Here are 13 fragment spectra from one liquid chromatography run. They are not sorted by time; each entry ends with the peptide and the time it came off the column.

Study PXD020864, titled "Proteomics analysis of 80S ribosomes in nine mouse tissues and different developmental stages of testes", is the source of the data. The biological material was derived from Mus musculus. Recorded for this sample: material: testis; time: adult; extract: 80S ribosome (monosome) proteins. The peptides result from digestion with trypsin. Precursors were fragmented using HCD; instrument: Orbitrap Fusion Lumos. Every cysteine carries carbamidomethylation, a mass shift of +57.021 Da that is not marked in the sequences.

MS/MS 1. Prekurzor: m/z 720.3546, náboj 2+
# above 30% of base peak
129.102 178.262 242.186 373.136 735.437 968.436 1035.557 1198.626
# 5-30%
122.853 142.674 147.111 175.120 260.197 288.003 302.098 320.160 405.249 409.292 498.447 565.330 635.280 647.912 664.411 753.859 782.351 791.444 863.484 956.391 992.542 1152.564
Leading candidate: VGMCEQAVSAFLK, probability 99%
Assignments:
147.111 y1
260.197 y2
565.330 y5
664.411 y6
735.437 y7
863.484 y8
992.542 y9
1152.564 y10
242.186 y2-H2O
129.102 a2
Likely co-fragmented peptide: DGEAVWFGCDVGK (2+, m/z 720.32): b3 302.098, b4 373.136, y6 635.280, y7 782.351
Retention time: 67.0 min

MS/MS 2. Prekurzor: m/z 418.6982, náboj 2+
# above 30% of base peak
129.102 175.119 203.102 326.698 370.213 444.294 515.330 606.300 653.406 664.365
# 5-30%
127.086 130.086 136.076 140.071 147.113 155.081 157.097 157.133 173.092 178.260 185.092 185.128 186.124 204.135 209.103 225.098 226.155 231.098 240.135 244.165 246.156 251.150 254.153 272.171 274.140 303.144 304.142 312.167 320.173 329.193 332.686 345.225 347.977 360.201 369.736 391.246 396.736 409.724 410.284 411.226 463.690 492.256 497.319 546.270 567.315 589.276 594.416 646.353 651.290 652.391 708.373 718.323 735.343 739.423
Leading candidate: TENYGPR, probability 99%
Assignments:
175.119 y1
272.171 y2
329.193 y3
492.256 y4
606.300 y5
735.343 y6
231.098 b2
312.167 y3-NH3
589.276 y5-NH3
203.102 a2
136.076 imm Y
Retention time: 11.6 min

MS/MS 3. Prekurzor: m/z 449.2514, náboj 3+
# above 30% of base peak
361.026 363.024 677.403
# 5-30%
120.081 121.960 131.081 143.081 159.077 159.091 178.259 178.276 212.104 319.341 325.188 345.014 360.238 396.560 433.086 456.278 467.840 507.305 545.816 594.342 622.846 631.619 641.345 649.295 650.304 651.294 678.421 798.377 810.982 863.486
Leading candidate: TGPNLWGLFGRK, probability 99%
Assignments:
360.238 y3
507.305 y4
677.403 y6
863.486 y7
545.816 y9(2+)
594.342 y10(2+)
396.560 y10(3+)
622.846 y11(2+)
159.077 b2
131.081 a2
325.188 int(PNL)
120.081 imm F
159.091 imm W
Retention time: 66.2 min

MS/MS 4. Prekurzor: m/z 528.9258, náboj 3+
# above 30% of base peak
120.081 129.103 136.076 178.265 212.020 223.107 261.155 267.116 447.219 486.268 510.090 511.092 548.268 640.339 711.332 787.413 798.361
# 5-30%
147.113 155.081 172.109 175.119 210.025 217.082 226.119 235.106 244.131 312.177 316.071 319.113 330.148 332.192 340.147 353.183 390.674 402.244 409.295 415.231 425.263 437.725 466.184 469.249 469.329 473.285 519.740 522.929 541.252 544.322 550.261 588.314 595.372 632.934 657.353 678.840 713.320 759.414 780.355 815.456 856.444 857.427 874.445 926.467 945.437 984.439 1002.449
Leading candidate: KTGQAPGFSYTDANK, probability 99%
Assignments:
147.113 y1
261.155 y2
332.192 y3
447.219 y4
548.268 y5
711.332 y6
798.361 y7
945.437 y8
1002.449 y9
550.261 y10(2+)
415.231 b4
486.268 b5
640.339 b7
787.413 b8
874.445 b9
437.725 b9(2+)
129.103 y1-H2O
244.131 y2-NH3
780.355 y7-H2O
390.674 y7-H2O(2+)
984.439 y9-H2O
541.252 y10-H2O(2+)
469.249 b5-NH3
856.444 b9-H2O
857.427 b9-NH3
759.414 a8
522.929 precursor-H2O(3+)
155.081 int(PG)
217.082 int(TD)
226.119 int(APG)
235.106 int(FS)
120.081 imm F
136.076 imm Y
Retention time: 24.2 min

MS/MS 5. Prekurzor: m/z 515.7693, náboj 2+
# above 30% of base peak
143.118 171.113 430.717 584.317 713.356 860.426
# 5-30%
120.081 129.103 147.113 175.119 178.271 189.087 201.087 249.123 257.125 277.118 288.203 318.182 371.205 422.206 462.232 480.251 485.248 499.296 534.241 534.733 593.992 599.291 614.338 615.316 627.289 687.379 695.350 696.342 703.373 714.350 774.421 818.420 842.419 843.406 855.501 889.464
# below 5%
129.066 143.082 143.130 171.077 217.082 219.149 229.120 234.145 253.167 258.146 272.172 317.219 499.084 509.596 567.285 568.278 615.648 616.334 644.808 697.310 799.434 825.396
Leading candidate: AVFEVNHSK, probability 99%
Assignments:
147.113 y1
234.145 y2
371.205 y3
485.248 y4
584.317 y5
713.356 y6
860.426 y7
430.717 y7(2+)
480.251 y8(2+)
171.113 b2
318.182 b3
129.103 y1-H2O
567.285 y5-NH3
695.350 y6-H2O
696.342 y6-NH3
842.419 y7-H2O
843.406 y7-NH3
422.206 y7-NH3(2+)
143.118 a2
229.120 int(EV)
249.123 int(FE-CO)
277.118 int(FE)
120.081 imm F
Retention time: 14.3 min

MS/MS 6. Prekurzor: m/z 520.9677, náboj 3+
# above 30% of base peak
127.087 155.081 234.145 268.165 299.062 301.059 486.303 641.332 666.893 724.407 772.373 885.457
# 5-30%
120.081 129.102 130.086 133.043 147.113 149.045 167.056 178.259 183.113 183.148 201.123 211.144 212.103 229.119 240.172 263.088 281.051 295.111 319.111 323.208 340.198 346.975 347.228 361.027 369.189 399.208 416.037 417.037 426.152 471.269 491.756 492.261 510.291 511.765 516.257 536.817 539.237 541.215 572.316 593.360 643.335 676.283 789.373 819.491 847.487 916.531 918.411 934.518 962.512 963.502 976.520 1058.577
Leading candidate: LDFLRPFSVPNKK, probability 99%
Assignments:
147.113 y1
486.303 y4
916.531 y8
536.817 y9(2+)
593.360 y10(2+)
666.893 y11(2+)
724.407 y12(2+)
229.119 b2
976.520 b8
129.102 y1-H2O
130.086 y1-NH3
1058.577 b9-NH3
201.123 a2
340.198 int(PNK)
120.081 imm F
Likely co-fragmented peptide: GPLMMYISK (2+, m/z 520.27): b2 155.081, y2 234.145, b3 268.165, y3 347.228, b4 399.208, y4 510.291, y5 641.332, y6 772.373, y7 885.457
Retention time: 55.8 min

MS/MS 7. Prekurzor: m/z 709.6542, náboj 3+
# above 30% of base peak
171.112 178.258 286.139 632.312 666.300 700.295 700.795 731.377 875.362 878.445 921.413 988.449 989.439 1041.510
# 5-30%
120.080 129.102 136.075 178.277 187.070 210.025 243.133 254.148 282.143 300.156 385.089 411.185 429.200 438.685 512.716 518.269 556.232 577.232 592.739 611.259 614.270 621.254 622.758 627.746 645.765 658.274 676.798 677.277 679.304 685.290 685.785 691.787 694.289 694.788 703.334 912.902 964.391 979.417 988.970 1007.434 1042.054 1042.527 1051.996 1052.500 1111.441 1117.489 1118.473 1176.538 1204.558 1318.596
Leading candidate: LGDPDSSHNYYFVNSQQR, probability 99%
Assignments:
518.269 y4
632.312 y5
731.377 y6
878.445 y7
1041.510 y8
1204.558 y9
1318.596 y10
921.413 y15(2+)
1007.434 y17(2+)
171.112 b2
286.139 b3
912.902 b16(2+)
120.080 imm F
136.075 imm Y
Likely co-fragmented peptide: EGLELPEDEEEK (2+, m/z 708.82): b2 187.070, b3 300.156, b4 429.200, y7 875.362, y8 988.449, y9 1117.489
Retention time: 46.2 min

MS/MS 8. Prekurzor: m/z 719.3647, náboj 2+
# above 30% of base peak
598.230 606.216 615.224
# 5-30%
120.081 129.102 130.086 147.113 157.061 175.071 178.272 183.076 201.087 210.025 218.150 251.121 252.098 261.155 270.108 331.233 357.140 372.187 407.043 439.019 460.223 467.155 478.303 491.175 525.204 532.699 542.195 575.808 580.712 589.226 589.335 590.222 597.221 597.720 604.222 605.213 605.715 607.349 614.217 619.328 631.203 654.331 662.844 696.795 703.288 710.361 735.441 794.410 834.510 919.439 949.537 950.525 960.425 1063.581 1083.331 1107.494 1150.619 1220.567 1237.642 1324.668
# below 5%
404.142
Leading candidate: (+42.01)-ASSSNDVKEFLAK, probability 99%
Assignments:
147.113 y1
218.150 y2
331.233 y3
478.303 y4
607.349 y5
735.441 y6
834.510 y7
949.537 y8
1063.581 y9
1150.619 y10
575.808 y10(2+)
1237.642 y11
619.328 y11(2+)
1324.668 y12
662.844 y12(2+)
201.087 b2
604.222 b6
703.288 b7
960.425 b9
1107.494 b10
1220.567 b11
129.102 y1-H2O
130.086 y1-NH3
589.335 y5-H2O
654.331 y12-NH3(2+)
183.076 b2-H2O
270.108 b3-H2O
357.140 b4-H2O
710.361 precursor-H2O(2+)
157.061 int(SS-H2O)
175.071 int(SS)
404.142 int(SSND)
120.081 imm F
Retention time: 55.4 min

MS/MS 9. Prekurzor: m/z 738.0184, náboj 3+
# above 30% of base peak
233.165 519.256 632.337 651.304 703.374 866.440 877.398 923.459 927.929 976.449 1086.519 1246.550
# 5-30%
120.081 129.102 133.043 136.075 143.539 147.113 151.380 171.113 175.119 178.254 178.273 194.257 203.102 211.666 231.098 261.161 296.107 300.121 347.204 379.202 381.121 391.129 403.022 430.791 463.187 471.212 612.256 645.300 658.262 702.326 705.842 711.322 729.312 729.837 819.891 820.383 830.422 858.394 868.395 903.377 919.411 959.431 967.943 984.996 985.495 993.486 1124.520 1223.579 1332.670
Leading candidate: LFPTDSQEAVMYKGEHTMK, probability 99%
Assignments:
147.113 y1
379.202 y3
645.300 y5
702.326 y6
830.422 y7
993.486 y8
1124.520 y9
1223.579 y10
819.891 y14(2+)
877.398 y15(2+)
927.929 y16(2+)
976.449 y17(2+)
651.304 y17(3+)
261.161 b2
967.943 b17(2+)
129.102 y1-H2O
868.395 y15-H2O(2+)
919.411 y16-NH3(2+)
959.431 b17-NH3(2+)
233.165 a2
120.081 imm F
136.075 imm Y
Likely co-fragmented peptide: TECYGYALGDATR (2+, m/z 738.82): y1 175.119, b2 231.098, y3 347.204, b3 391.129, y5 519.256, y6 632.337, y7 703.374, y8 866.440, y9 923.459, y10 1086.519, y11 1246.550
Retention time: 46.8 min

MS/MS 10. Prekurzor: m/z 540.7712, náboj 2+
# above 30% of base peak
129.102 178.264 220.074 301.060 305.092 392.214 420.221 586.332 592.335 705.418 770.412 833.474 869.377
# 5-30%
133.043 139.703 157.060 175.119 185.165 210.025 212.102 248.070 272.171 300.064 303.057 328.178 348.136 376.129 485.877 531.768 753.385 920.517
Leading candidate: CSGALTVSSAK, probability 99%
Assignments:
392.214 y4
592.335 y6
705.418 y7
833.474 y9
920.517 y10
248.070 b2
305.092 b3
376.129 b4
129.102 y1-H2O
133.043 a1
220.074 a2
348.136 a4
531.768 precursor-H2O(2+)
Retention time: 16.3 min

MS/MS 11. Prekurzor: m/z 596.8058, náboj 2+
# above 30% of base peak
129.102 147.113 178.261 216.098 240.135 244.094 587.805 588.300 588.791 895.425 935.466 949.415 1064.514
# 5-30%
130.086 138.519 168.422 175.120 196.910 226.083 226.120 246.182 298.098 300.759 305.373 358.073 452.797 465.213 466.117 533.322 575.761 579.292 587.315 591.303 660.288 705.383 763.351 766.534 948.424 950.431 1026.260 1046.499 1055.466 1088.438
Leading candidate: KETEGDVTSVK, probability 99%
Assignments:
147.113 y1
246.182 y2
533.322 y5
705.383 y7
935.466 y9
1064.514 y10
660.288 b6
1046.499 b10
129.102 y1-H2O
130.086 y1-NH3
240.135 b2-H2O
465.213 b9-H2O(2+)
587.805 precursor-H2O(2+)
588.300 precursor-NH3(2+)
Retention time: 9.1 min

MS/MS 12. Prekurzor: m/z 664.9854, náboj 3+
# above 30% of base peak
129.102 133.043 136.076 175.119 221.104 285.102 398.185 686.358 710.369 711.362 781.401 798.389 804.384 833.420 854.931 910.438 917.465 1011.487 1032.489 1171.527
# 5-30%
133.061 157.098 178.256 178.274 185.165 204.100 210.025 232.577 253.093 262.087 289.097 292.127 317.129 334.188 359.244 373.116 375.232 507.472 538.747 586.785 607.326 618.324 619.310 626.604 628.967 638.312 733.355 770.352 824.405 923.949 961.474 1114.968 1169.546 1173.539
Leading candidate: M(+15.99)HLPESLHDLADNETVR, probability 99%
Assignments:
175.119 y1
375.232 y3
618.324 y5
733.355 y6
804.384 y7
917.465 y8
1032.489 y9
1169.546 y10
798.389 y14(2+)
854.931 y15(2+)
285.102 b2
398.185 b3
824.405 b7
961.474 b8
538.747 b9(2+)
221.104 b2-CH4SO
334.188 b3-CH4SO
Retention time: 48.4 min

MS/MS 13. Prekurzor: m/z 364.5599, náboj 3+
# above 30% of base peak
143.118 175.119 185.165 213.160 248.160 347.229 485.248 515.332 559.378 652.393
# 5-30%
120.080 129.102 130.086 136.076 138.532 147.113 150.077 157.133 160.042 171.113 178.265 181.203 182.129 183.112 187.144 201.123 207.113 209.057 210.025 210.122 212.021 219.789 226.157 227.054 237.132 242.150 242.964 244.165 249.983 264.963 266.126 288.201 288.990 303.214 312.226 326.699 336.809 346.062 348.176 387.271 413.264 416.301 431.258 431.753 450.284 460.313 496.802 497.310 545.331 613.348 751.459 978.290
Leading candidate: VLQVHQVLR, probability 99%
Assignments:
175.119 y1
288.201 y2
387.271 y3
515.332 y4
652.393 y5
326.699 y5(2+)
751.459 y6
496.802 y8(2+)
213.160 b2
431.753 y7-NH3(2+)
450.284 b8-H2O(2+)
185.165 a2
Retention time: 24.7 min